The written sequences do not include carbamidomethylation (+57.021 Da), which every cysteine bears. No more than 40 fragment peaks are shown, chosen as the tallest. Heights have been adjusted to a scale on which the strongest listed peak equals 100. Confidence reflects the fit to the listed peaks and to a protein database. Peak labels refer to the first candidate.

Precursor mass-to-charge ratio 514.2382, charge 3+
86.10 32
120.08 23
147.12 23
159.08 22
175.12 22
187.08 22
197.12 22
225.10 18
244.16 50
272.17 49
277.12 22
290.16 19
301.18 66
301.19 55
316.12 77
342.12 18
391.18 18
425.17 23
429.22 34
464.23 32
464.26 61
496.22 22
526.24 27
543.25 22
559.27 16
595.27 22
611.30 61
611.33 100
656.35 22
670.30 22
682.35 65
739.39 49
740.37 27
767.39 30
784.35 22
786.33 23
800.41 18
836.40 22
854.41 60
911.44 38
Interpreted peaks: 86.10: imm L/I, 120.08: imm F, 147.12: y1, 244.16: y2, 301.19: y3, 316.12: b2, 429.22: b3, 464.26: y4, 526.24: b4-NH3, 543.25: b4, 611.33: y5, 670.30: b6-NH3, 682.35: y6, 739.39: y7, 784.35: b7-H2O, 836.40: y8-H2O, 854.41: y8, 911.44: y9
Candidate: WELNSGDGAFYGPK
Assignment confidence: 0.99
Modified residues: none; Chemical formula: C71H97N17O22; Calculated monoisotopic mass: 1539.6994 Da; Mass error: -4.3 ppm; Share of listed intensity explained: 57%; Backbone bonds with an ion: 12 of 13; Taxon: Homo sapiens; Neutral mass: 1539.693 Da; Stretches of unproven order: W1-E2

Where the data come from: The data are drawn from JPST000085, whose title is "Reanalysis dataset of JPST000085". Source organism: Homo sapiens. Experimental condition: strain: 585A1 induced pluripotent stem cell line; material: cells. Proteolysis: trypsin. MS instrument: TripleTOF 5600.